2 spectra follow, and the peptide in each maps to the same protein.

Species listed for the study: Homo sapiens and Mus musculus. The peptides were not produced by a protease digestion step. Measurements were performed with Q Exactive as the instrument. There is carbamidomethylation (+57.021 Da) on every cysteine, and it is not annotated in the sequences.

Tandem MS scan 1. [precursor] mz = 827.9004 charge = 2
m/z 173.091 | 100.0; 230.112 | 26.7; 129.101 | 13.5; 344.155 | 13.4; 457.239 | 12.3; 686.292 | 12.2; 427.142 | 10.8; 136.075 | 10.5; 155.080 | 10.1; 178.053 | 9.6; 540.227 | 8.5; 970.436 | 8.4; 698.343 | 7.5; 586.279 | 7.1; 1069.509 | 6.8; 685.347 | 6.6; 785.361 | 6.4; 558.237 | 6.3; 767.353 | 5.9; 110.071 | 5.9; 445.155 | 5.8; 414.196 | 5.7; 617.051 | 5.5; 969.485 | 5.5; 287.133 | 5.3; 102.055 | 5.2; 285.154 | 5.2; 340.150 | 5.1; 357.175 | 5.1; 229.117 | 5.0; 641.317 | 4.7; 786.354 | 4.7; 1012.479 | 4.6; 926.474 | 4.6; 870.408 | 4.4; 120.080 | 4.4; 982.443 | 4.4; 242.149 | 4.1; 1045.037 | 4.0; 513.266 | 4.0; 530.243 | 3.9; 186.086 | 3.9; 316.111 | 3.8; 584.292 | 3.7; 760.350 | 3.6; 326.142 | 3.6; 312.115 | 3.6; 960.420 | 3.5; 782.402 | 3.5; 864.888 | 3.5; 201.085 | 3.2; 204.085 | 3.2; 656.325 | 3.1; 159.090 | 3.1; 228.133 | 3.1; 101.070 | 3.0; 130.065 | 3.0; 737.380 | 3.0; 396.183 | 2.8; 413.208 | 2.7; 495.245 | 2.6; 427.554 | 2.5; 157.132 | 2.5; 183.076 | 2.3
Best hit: EAEDLQVGQVELGGGPG (confident, 99%)
Peak identities:
m/z 173.091 | 100.0 "y2"; 230.112 | 26.7 "y3"; 129.101 | 13.5 "unknown"; 344.155 | 13.4 "y5"; 457.239 | 12.3 "y6"; 686.292 | 12.2 "b6"; 427.142 | 10.8 "b4-H2O"; 136.075 | 10.5 "unknown"; 155.080 | 10.1 "y2-H2O"; 178.053 | 9.6 "unknown"; 540.227 | 8.5 "b5-H2O"; 970.436 | 8.4 "b9"; 698.343 | 7.5 "unknown"; 586.279 | 7.1 "y7"; 1069.509 | 6.8 "b10"; 685.347 | 6.6 "y8"; 785.361 | 6.4 "b7"; 558.237 | 6.3 "b5"; 767.353 | 5.9 "b7-H2O"; 110.071 | 5.9 "unknown"; 445.155 | 5.8 "b4"; 414.196 | 5.7 "internal-GQVE"; 617.051 | 5.5 "unknown"; 969.485 | 5.5 "y11"; 287.133 | 5.3 "y4"; 102.055 | 5.2 "a1"; 285.154 | 5.2 "internal-QVG"; 340.150 | 5.1 "unknown"; 357.175 | 5.1 "internal-DLQ"; 229.117 | 5.0 "internal-DL"; 641.317 | 4.7 "unknown"; 786.354 | 4.7 "unknown"; 1012.479 | 4.6 "unknown"; 926.474 | 4.6 "unknown"; 870.408 | 4.4 "unknown"; 120.080 | 4.4 "unknown"; 982.443 | 4.4 "unknown"; 242.149 | 4.1 "internal-LQ"; 1045.037 | 4.0 "unknown"; 513.266 | 4.0 "unknown"; 530.243 | 3.9 "a5"; 186.086 | 3.9 "internal-GQ"; 316.111 | 3.8 "internal-AED"; 584.292 | 3.7 "unknown"; 760.350 | 3.6 "unknown"; 326.142 | 3.6 "unknown"; 312.115 | 3.6 "b3-H2O"; 960.420 | 3.5 "unknown"; 782.402 | 3.5 "unknown"; 864.888 | 3.5 "unknown"; 201.085 | 3.2 "b2"; 204.085 | 3.2 "unknown"; 656.325 | 3.1 "unknown"; 159.090 | 3.1 "unknown"; 228.133 | 3.1 "internal-QV"; 101.070 | 3.0 "imm. Q"; 130.065 | 3.0 "unknown"; 737.380 | 3.0 "unknown"; 396.183 | 2.8 "unknown"; 413.208 | 2.7 "internal-QVGQ"; 495.245 | 2.6 "unknown"; 427.554 | 2.5 "unknown"; 157.132 | 2.5 "unknown"; 183.076 | 2.3 "b2-H2O"

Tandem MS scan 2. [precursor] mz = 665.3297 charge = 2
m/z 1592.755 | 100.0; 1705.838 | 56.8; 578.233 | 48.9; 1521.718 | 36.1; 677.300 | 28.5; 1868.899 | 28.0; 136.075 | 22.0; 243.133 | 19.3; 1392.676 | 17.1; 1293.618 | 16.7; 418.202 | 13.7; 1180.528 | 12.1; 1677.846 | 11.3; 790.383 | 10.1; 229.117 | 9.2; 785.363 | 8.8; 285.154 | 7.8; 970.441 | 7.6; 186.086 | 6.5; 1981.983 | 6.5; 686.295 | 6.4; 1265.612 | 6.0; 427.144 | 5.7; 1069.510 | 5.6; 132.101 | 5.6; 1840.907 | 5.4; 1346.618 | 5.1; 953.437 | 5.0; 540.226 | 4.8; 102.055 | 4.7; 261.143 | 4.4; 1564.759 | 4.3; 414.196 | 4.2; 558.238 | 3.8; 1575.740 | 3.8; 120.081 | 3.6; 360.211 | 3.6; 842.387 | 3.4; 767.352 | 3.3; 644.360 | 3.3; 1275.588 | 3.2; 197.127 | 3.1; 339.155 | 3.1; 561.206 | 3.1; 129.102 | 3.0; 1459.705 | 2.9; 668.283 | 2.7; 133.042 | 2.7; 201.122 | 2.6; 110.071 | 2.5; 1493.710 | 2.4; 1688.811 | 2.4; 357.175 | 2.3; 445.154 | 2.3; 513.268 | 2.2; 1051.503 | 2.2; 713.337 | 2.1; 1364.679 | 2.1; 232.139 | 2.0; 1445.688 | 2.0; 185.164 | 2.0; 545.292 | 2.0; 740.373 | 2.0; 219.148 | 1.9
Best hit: EAEDLQVGQVEL (confident, 99%)
Peak identities:
m/z 1592.755 | 100.0 "unknown"; 1705.838 | 56.8 "unknown"; 578.233 | 48.9 "unknown"; 1521.718 | 36.1 "unknown"; 677.300 | 28.5 "unknown"; 1868.899 | 28.0 "unknown"; 136.075 | 22.0 "unknown"; 243.133 | 19.3 "y2-H2O"; 1392.676 | 17.1 "unknown"; 1293.618 | 16.7 "unknown"; 418.202 | 13.7 "unknown"; 1180.528 | 12.1 "unknown"; 1677.846 | 11.3 "unknown"; 790.383 | 10.1 "unknown"; 229.117 | 9.2 "unknown"; 785.363 | 8.8 "b7"; 285.154 | 7.8 "unknown"; 970.441 | 7.6 "b9"; 186.086 | 6.5 "unknown"; 1981.983 | 6.5 "unknown"; 686.295 | 6.4 "b6"; 1265.612 | 6.0 "unknown"; 427.144 | 5.7 "b4-H2O"; 1069.510 | 5.6 "b10"; 132.101 | 5.6 "y1"; 1840.907 | 5.4 "unknown"; 1346.618 | 5.1 "unknown"; 953.437 | 5.0 "unknown"; 540.226 | 4.8 "b5-H2O"; 102.055 | 4.7 "a1"; 261.143 | 4.4 "y2"; 1564.759 | 4.3 "unknown"; 414.196 | 4.2 "unknown"; 558.238 | 3.8 "b5"; 1575.740 | 3.8 "unknown"; 120.081 | 3.6 "unknown"; 360.211 | 3.6 "y3"; 842.387 | 3.4 "b8"; 767.352 | 3.3 "b7-H2O"; 644.360 | 3.3 "y6"; 1275.588 | 3.2 "unknown"; 197.127 | 3.1 "unknown"; 339.155 | 3.1 "unknown"; 561.206 | 3.1 "unknown"; 129.102 | 3.0 "unknown"; 1459.705 | 2.9 "unknown"; 668.283 | 2.7 "b6-H2O"; 133.042 | 2.7 "unknown"; 201.122 | 2.6 "unknown"; 110.071 | 2.5 "unknown"; 1493.710 | 2.4 "unknown"; 1688.811 | 2.4 "unknown"; 357.175 | 2.3 "unknown"; 445.154 | 2.3 "b4"; 513.268 | 2.2 "unknown"; 1051.503 | 2.2 "b10-H2O"; 713.337 | 2.1 "unknown"; 1364.679 | 2.1 "unknown"; 232.139 | 2.0 "unknown"; 1445.688 | 2.0 "unknown"; 185.164 | 2.0 "unknown"; 545.292 | 2.0 "y5"; 740.373 | 2.0 "unknown"; 219.148 | 1.9 "unknown"

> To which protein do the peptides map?
Insulin (INS, P01308, Homo sapiens).

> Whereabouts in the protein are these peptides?
EAEDLQVGQVEL (57-68), EAEDLQVGQVELGGGPG (57-73).

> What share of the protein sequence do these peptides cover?
15% of the sequence (17 out of 110 residues).